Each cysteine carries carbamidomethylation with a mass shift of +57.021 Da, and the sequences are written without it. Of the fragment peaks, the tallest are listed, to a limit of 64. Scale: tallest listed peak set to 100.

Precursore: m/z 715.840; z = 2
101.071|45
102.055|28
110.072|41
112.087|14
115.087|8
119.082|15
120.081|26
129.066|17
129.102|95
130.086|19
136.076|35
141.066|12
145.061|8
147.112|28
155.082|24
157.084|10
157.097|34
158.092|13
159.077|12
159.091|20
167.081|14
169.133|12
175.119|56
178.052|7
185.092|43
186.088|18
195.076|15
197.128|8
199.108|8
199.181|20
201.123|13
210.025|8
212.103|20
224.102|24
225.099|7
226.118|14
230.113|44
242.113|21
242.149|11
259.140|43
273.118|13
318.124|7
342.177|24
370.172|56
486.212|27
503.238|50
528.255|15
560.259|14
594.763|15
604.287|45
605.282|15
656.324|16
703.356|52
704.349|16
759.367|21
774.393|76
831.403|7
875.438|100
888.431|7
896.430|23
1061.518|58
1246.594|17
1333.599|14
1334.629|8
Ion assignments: {"175.119": "y1", "503.238": "y4", "604.287": "y5", "703.356": "y6", "774.393": "y7", "875.438": "y8", "1061.518": "y9", "1246.594": "y11", "185.092": "b2", "242.113": "b3", "370.172": "b4", "158.092": "y1-NH3", "318.124": "y2-NH3", "486.212": "y4-NH3", "167.081": "b2-H2O", "224.102": "b3-H2O", "157.097": "a2", "342.177": "a4", "145.061": "int. SG", "186.088": "int. GQ", "199.108": "int. TP", "201.123": "int. VT", "273.118": "int. SGQ", "101.071": "Q immonium", "112.087": "R-NH3 immonium", "159.091": "W immonium"}
Possible peptides:
1. PSGQWTAVTPACR (90%)
Modifications: only the fixed ones
Formula: C61H95N19O19S
Calculated monoisotopic mass: 1429.6772 Da
Organism: Homo sapiens
Order not fixed by the main ion series: P1-S2, P10-C12

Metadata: Sample species: Homo sapiens. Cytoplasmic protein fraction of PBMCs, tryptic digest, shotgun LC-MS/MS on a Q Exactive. Proteins were proteolysed with trypsin. The technique used to fragment the peptides was HCD.